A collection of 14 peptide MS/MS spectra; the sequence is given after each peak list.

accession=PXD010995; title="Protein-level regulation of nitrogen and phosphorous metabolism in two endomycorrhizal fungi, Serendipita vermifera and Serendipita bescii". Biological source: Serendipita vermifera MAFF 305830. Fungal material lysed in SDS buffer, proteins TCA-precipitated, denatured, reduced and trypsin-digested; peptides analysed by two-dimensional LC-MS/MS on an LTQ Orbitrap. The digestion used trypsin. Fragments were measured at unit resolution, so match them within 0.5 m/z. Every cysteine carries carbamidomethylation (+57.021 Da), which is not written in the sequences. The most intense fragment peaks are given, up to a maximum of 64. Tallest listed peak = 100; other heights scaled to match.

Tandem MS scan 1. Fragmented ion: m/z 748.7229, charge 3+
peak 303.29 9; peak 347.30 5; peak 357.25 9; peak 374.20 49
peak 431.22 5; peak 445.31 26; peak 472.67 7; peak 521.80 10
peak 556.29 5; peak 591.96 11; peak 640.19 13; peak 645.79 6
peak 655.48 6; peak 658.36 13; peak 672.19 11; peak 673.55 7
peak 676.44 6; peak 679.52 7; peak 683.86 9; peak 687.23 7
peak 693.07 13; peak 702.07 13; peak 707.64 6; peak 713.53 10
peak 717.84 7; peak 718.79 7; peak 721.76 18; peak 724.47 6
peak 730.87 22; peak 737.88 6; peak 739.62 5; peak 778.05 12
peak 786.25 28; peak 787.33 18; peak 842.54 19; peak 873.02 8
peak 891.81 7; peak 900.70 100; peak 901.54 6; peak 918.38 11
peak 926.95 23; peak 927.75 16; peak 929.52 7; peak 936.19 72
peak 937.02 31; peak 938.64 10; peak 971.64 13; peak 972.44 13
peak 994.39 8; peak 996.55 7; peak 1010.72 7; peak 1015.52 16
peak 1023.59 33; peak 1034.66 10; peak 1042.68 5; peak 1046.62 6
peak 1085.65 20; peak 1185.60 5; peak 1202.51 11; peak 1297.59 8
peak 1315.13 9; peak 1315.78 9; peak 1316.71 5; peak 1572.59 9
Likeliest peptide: VVADDGSAATSDIISGINLAAQR (0.99)
Error: +3.3 ppm
Share of listed intensity explained: 62%
Bonds covered: 11 of 22
Peaks accounted for:
y2	303.29
y3-NH3 or a4	357.25
y3	374.20
y4	445.31
y10++	521.80
y6-NH3	655.48
b14++	658.36
y6	672.19
y13++	679.52
a8	687.23
b15-H2O++	693.07
b15++	702.07
b17-H2O++	778.05
b9	786.25
b9 M+1	787.33
y8	842.54
y18++	873.02
b19++	900.70
b20-H2O++	926.95
y9	929.52
b20++	936.19
b21++	971.64
y21++	1023.59
y10	1042.68
b13	1202.51
b14-H2O	1297.59
b14	1315.78
b14 M+1	1316.71
b17	1572.59

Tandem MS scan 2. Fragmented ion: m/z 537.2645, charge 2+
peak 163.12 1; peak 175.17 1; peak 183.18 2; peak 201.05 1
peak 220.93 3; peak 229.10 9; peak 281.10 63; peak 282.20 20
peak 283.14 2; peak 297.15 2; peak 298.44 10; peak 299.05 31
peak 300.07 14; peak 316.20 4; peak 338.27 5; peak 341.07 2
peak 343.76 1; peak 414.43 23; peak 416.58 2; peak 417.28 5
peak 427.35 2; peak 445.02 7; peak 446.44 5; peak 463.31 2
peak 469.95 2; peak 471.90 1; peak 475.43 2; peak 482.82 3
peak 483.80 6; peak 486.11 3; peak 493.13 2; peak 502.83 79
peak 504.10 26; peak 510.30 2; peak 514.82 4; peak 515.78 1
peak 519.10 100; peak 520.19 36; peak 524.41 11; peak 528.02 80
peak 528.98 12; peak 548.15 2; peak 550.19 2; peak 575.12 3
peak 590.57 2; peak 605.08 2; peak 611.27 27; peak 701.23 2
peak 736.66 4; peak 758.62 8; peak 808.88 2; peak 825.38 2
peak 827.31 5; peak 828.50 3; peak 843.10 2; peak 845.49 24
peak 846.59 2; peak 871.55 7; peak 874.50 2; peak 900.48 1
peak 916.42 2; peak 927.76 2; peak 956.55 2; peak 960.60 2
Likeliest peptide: LDSFSSVYR (0.99)
Error: -4.2 ppm
Share of listed intensity explained: 31%
Bonds covered: 5 of 8
Peaks accounted for:
b2	229.10
b3-H2O	298.44
b3	316.20
y2	338.27
y7-H2O++	414.43
b4	463.31
y4	524.41
precursor-H2O++	528.02
b5	550.19
y5	611.27
y6	758.62
y7	845.49
y7 M+1	846.59
a8	871.55

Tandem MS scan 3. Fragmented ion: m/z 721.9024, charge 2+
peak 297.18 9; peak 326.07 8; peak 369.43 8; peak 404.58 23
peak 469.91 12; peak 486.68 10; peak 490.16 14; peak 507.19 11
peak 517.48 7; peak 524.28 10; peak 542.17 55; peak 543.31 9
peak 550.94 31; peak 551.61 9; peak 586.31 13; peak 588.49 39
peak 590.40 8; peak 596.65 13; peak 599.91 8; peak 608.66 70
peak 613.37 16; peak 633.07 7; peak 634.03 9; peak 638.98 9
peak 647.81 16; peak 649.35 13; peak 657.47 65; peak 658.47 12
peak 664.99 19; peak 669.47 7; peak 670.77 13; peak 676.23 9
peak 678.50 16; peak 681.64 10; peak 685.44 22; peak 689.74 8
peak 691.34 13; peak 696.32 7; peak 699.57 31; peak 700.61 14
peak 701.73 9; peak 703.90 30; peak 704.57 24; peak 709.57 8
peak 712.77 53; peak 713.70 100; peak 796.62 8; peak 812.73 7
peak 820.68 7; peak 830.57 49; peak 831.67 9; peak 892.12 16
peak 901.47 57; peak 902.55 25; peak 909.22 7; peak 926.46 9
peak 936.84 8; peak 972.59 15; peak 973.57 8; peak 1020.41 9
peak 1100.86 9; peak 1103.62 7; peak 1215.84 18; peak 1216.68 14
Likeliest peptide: NLDQAAIEALTKR (0.99)
Error: +0.9 ppm
Share of listed intensity explained: 45%
Bonds covered: 8 of 12
Peaks accounted for:
b3-NH3	326.07
y4	517.48
b5-H2O	524.28
b5	542.17
b5 M+1	543.31
y10++	550.94
y5	588.49
y11++	608.66
b6	613.37
y12++	664.99
precursor-H2O++	712.77
y7-H2O	812.73
y7	830.57
y7 M+1	831.67
y8	901.47
y8 M+1	902.55
b9	926.46
y9	972.59
y9 M+1	973.57
y10	1100.86
y11	1215.84
y11 M+1	1216.68

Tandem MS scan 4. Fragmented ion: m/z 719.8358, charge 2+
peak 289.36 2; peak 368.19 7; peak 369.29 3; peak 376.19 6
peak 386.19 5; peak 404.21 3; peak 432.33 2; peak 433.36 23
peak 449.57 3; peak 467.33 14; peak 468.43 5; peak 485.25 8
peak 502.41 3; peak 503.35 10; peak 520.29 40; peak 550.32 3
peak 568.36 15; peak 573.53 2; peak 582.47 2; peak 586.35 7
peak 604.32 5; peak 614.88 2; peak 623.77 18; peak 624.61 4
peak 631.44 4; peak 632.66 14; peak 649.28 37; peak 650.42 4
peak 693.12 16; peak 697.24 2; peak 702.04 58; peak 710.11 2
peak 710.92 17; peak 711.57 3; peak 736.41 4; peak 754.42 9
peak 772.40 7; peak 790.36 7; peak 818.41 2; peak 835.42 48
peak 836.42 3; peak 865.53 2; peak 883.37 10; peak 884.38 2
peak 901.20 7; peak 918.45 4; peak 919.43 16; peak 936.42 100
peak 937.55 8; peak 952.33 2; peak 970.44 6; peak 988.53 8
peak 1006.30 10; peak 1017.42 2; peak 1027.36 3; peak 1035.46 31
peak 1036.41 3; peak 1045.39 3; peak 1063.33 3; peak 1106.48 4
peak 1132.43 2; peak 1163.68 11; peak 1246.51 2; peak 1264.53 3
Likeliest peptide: SSTGAVTWESGSNR (0.99)
Error: +6.0 ppm
Share of listed intensity explained: 68%
Bonds covered: 10 of 13
Peaks accounted for:
b5-H2O	386.19
b5	404.21
y4	433.36
b6-H2O	485.25
b6	503.35
y5	520.29
y11++	582.47
b7-H2O	586.35
b7	604.32
y12-H2O++	623.77
y12++	632.66
y6	649.28
y6 M+1	650.42
precursor-H2O++	710.92
b8-H2O	772.40
b8	790.36
y7-NH3	818.41
y7	835.42
y7 M+1	836.42
y8-H2O	918.45
b9	919.43
y8	936.42
y8 M+1	937.55
b10-H2O	988.53
y9-H2O	1017.42
y9	1035.46
y9 M+1	1036.41
b11-H2O	1045.39
b11	1063.33
y10	1106.48
b12-H2O	1132.43
y11	1163.68

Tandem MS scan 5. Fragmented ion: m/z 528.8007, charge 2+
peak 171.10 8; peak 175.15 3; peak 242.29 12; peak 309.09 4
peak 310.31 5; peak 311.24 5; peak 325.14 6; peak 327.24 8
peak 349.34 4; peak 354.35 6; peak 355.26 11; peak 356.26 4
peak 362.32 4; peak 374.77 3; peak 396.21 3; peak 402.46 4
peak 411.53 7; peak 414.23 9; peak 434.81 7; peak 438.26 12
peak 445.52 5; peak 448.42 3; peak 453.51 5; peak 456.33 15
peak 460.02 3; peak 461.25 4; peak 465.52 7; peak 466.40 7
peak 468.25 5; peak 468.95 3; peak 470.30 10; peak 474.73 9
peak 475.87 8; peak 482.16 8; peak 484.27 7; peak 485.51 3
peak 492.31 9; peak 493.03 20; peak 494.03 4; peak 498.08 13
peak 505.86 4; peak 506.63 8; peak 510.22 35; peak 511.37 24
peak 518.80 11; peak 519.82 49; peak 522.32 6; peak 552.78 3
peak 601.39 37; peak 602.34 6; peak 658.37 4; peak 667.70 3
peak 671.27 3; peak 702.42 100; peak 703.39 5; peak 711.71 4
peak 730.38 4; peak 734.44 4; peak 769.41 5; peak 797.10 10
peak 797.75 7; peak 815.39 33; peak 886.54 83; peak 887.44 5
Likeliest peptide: VAAITPEDLK (0.99)
Error: +0.5 ppm
Share of listed intensity explained: 55%
Bonds covered: 4 of 9
Peaks accounted for:
b2	171.10
b3	242.29
a4	327.24
b4	355.26
b4 M+1	356.26
b5-H2O	438.26
b5	456.33
y9-H2O++	470.30
precursor-H2O++	519.82
y5	601.39
y5 M+1	602.34
y6	702.42
y6 M+1	703.39
a8	769.41
y7	815.39
y8	886.54
y8 M+1	887.44

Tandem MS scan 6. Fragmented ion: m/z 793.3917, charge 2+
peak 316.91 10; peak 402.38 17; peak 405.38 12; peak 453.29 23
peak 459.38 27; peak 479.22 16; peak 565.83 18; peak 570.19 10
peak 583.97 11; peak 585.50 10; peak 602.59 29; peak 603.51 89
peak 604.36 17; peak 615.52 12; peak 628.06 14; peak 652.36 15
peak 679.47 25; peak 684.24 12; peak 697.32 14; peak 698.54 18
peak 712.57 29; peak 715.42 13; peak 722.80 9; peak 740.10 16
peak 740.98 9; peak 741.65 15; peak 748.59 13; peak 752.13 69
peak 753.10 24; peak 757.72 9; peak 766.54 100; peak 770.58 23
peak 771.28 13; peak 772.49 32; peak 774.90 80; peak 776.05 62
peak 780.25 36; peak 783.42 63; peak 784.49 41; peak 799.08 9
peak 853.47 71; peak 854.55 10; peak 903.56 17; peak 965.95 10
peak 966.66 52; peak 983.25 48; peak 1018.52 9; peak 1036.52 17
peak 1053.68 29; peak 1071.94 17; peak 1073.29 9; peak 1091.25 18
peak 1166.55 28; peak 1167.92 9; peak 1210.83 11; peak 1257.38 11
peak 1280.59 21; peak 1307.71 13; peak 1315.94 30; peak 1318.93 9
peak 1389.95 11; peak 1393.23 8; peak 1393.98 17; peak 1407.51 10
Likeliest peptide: TSSGSLSISYGSGQVR (0.99)
Error: -3.5 ppm
Share of listed intensity explained: 32%
Bonds covered: 8 of 15
Peaks accounted for:
y3	402.38
y4	459.38
y11++	583.97
y6-H2O	585.50
y6	603.51
y6 M+1	604.36
b8-H2O	715.42
y7-H2O	748.59
y7	766.54
y8	853.47
y8 M+1	854.55
y9	966.66
y10	1053.68
y11 or b13-H2O	1166.55

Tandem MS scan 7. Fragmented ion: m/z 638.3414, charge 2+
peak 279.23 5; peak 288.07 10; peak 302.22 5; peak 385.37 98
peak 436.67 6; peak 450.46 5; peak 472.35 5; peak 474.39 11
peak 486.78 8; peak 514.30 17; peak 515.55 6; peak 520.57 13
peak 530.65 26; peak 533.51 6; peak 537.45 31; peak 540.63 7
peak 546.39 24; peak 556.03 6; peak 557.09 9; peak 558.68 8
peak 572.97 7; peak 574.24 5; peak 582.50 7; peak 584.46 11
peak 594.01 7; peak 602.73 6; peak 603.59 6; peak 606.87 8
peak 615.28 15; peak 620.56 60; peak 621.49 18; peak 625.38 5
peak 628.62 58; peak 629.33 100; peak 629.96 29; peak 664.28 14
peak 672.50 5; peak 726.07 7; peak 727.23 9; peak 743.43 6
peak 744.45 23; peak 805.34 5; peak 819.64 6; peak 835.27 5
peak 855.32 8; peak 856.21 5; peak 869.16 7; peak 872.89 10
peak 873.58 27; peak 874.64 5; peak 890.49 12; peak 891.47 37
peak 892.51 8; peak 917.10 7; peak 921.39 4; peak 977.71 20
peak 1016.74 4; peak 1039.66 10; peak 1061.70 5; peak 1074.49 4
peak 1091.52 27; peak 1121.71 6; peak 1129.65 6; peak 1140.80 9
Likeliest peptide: ALGGSFQTEPIR (0.99)
Error: +5.0 ppm
Share of listed intensity explained: 48%
Bonds covered: 8 of 11
Peaks accounted for:
y2	288.07
y3	385.37
y4	514.30
y10-H2O++	537.45
y10++	546.39
y5	615.28
precursor-H2O++	629.33
y6	743.43
b8-H2O	744.45
b9-H2O or y7-NH3	873.58
y7	890.49
b9	891.47
b9 M+1	892.51
y8	977.71
y10-NH3	1074.49
y10	1091.52

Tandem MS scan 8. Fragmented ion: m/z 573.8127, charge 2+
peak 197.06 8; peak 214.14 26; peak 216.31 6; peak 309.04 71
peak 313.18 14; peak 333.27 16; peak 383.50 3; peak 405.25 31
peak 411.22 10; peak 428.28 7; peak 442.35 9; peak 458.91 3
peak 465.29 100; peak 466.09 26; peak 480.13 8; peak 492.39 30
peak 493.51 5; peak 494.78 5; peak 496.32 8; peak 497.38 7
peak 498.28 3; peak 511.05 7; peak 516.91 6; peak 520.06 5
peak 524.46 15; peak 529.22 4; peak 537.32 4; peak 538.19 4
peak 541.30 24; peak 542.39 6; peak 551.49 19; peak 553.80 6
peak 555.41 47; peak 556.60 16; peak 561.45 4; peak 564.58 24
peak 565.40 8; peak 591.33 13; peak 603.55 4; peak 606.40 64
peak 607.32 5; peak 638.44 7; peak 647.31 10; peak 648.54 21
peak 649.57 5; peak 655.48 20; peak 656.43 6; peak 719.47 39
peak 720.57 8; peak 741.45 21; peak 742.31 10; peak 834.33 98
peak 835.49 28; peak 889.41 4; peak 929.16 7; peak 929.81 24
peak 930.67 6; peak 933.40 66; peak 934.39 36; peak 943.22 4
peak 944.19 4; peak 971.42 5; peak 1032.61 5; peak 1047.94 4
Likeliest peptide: VNVDINPFTK (0.99)
Error: +2.4 ppm
Share of listed intensity explained: 47%
Bonds covered: 5 of 9
Peaks accounted for:
b2-NH3	197.06
b2	214.14
b3	313.18
b4-NH3	411.22
b4	428.28
y4	492.39
y4 M+1	493.51
y9++ or b5-NH3	524.46
b5	541.30
b5 M+1	542.39
y5	606.40
y5 M+1	607.32
b6-NH3	638.44
b6	655.48
b6 M+1	656.43
y6	719.47
y6 M+1	720.57
y7	834.33
y7 M+1	835.49
y8	933.40
y8 M+1	934.39

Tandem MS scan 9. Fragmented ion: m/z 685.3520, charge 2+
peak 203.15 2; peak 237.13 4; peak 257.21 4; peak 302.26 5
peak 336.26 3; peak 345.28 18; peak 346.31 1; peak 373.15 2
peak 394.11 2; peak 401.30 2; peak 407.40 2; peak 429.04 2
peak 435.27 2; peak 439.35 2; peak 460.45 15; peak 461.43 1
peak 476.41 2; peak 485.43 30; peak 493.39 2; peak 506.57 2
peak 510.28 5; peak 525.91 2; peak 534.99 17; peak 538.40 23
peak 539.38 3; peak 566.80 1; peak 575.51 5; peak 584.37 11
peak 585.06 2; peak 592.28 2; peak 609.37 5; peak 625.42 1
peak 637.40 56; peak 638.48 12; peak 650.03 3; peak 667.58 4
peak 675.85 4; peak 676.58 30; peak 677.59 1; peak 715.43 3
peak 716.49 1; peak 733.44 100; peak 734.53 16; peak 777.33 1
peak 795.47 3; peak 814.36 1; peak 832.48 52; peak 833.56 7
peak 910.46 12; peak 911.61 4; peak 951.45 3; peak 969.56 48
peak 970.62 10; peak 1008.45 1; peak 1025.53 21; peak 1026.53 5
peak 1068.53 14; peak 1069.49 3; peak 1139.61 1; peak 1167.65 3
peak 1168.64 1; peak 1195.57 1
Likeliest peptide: AMVVHVGTDDLGR (0.99)
Error: +5.4 ppm
Share of listed intensity explained: 90%
Bonds covered: 9 of 12
Peaks accounted for:
b2	203.15
b3	302.26
y3	345.28
b4	401.30
y4	460.45
y4 M+1	461.43
y9-H2O++	476.41
y9++	485.43
a5	510.28
y10++	534.99
b5	538.40
b5 M+1	539.38
y11++	584.37
a6	609.37
b6	637.40
b6 M+1	638.48
y12++	650.03
precursor-H2O++	676.58
y7-H2O	715.43
y7-H2O M+1	716.49
y7	733.44
y7 M+1	734.53
b8	795.47
y8	832.48
y8 M+1	833.56
b9	910.46
b9 M+1	911.61
y9-H2O	951.45
y9	969.56
y9 M+1	970.62
b10	1025.53
b10 M+1	1026.53
y10	1068.53
y10 M+1	1069.49

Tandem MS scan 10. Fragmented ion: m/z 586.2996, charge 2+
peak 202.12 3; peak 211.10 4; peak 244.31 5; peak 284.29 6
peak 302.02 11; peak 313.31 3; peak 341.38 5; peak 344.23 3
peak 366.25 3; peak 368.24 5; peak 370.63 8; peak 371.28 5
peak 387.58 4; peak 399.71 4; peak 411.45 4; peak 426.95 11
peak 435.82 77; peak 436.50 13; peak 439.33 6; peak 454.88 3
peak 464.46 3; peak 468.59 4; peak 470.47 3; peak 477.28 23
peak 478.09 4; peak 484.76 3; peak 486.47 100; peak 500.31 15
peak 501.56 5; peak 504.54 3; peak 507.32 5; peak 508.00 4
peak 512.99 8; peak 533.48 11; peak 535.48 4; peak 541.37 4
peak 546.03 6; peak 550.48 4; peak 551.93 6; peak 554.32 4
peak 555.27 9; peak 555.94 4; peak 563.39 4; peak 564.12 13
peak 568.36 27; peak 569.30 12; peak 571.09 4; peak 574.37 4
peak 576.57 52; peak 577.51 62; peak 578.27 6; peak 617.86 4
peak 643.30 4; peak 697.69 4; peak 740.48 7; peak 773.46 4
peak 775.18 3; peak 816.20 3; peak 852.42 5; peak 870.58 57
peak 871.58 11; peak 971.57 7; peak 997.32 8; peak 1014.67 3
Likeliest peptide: SITPTATGMHR (0.98)
Error: +2.6 ppm
Share of listed intensity explained: 56%
Bonds covered: 4 of 10
Peaks accounted for:
b3-H2O	284.29
b3	302.02
a4	371.28
y8-H2O++	426.95
y8++	435.82
y9-H2O++	477.28
y9++	486.47
y4 or b5	500.31
precursor-H2O++	577.51
y7	773.46
y8-H2O	852.42
y8	870.58
y8 M+1	871.58
y9	971.57
b10	997.32

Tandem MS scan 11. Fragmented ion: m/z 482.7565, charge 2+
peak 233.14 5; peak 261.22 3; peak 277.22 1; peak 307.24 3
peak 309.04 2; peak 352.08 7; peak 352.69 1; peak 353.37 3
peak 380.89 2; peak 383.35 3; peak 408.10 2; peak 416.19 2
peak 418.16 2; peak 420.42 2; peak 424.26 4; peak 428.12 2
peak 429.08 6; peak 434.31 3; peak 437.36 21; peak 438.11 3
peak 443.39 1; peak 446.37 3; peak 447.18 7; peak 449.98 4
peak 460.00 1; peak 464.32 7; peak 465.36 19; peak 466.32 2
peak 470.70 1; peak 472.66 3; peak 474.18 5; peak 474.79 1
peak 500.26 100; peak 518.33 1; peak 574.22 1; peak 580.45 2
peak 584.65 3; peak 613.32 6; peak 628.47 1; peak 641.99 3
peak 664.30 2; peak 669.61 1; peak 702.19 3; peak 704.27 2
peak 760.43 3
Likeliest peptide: FGFIPNGGR (0.90)
Error: +6.0 ppm
Share of listed intensity explained: 65%
Bonds covered: 3 of 8
Peaks accounted for:
y6++	307.24
b3	352.08
a4	437.36
b4-H2O	447.18
b4	465.36
b4 M+1	466.32
y5	500.26
y6	613.32
y7	760.43

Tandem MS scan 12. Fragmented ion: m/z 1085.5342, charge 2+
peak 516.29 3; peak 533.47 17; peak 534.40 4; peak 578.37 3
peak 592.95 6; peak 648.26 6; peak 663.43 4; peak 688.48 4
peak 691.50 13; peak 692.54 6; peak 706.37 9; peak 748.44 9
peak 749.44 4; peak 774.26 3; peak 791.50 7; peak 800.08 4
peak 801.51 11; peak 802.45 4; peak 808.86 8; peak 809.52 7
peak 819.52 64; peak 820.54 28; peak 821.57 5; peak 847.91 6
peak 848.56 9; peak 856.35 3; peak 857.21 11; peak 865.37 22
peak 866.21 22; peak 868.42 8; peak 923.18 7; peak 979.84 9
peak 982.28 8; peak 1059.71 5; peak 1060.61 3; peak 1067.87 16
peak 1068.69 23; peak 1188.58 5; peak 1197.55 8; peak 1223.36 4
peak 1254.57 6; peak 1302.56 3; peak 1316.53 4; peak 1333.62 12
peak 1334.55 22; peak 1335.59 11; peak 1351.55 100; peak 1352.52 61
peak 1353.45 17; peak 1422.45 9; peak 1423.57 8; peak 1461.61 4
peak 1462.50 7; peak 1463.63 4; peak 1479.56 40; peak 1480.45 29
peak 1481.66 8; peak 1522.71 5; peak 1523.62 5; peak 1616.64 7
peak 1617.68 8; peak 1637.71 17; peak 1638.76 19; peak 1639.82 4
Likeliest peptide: VIIDLHGAPGSQNGYDNSGQK (0.99)
Error: +4.0 ppm
Share of listed intensity explained: 77%
Bonds covered: 13 of 20
Peaks accounted for:
y5-NH3	516.29
y5	533.47
y5 M+1	534.40
y6	648.26
a6	663.43
b6	691.50
b6 M+1	692.54
b7	748.44
b7 M+1	749.44
a8	791.50
b8-H2O	801.51
b8-H2O M+1	802.45
y16++	808.86
b8	819.52
b8 M+1	820.54
y17++	865.37
y8	868.42
y18++	923.18
y19++	979.84
y9	982.28
b12	1188.58
y11	1197.55
y12	1254.57
b13	1302.56
y13-H2O	1333.62
y13-NH3	1334.55
y13-NH3 M+1	1335.59
y13	1351.55
y13 M+1	1352.52
y14	1422.45
y14 M+1	1423.57
y15-H2O	1461.61
y15	1479.56
y15 M+1	1480.45
b15	1522.71
b15 M+1	1523.62
y16	1616.64
y16 M+1	1617.68
b16	1637.71
b16 M+1	1638.76

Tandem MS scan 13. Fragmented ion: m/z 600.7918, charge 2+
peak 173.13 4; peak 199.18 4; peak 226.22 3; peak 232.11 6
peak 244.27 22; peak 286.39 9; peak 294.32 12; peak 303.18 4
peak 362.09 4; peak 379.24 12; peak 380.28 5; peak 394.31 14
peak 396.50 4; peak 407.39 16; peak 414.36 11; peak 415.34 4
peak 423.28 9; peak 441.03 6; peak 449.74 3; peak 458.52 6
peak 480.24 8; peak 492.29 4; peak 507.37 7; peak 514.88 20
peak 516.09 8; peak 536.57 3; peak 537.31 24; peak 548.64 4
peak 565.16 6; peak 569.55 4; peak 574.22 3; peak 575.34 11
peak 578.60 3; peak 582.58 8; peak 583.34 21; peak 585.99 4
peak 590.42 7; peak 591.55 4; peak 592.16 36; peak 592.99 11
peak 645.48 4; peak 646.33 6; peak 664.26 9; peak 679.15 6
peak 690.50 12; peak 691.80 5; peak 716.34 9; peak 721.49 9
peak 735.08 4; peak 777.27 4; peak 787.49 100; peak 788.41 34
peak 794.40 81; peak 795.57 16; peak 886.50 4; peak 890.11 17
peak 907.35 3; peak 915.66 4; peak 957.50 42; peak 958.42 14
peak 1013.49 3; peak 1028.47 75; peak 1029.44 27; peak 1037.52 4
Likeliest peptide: TAAYWANEFK (0.99)
Error: +6.6 ppm
Share of listed intensity explained: 54%
Bonds covered: 6 of 9
Peaks accounted for:
b2	173.13
b3-H2O	226.22
b3	244.27
y2	294.32
a4	379.24
b4	407.39
y3	423.28
y8++	514.88
y4	537.31
b5-H2O	575.34
y5-H2O	590.42
precursor-H2O++	592.16
b6-H2O	646.33
b6	664.26
y6	794.40
y6 M+1	795.57
b8	907.35
y7	957.50
y7 M+1	958.42
y8	1028.47
y8 M+1	1029.44
b9-NH3	1037.52

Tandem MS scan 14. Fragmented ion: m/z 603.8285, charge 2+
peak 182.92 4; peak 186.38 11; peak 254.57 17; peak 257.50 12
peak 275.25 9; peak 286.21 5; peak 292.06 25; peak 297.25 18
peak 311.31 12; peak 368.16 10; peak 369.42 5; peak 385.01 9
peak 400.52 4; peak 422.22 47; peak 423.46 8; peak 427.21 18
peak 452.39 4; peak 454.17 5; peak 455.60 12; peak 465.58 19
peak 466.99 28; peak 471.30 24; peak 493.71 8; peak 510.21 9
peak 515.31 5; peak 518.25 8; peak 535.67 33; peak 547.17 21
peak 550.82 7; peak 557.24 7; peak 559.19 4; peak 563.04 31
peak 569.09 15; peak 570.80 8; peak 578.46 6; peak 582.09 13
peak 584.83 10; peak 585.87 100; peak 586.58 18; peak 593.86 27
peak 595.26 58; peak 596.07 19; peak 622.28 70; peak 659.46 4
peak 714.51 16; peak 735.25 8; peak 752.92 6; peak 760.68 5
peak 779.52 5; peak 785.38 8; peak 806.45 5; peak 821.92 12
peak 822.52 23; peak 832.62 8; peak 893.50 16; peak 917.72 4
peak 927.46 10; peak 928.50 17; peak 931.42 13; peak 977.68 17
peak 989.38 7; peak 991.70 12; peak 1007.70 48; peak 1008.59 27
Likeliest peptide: AQNASLSLFQK (0.99)
Error: +1.7 ppm
Share of listed intensity explained: 38%
Bonds covered: 7 of 10
Peaks accounted for:
b2-NH3	182.92
y2	275.25
a3	286.21
b3-NH3	297.25
b4-NH3	368.16
b4	385.01
y3	422.22
b5-H2O	454.17
y4-NH3	518.25
y4	535.67
a6	557.24
precursor-H2O++	595.26
y5	622.28
b8	785.38
y7	822.52
y8	893.50
y9	1007.70
y9 M+1	1008.59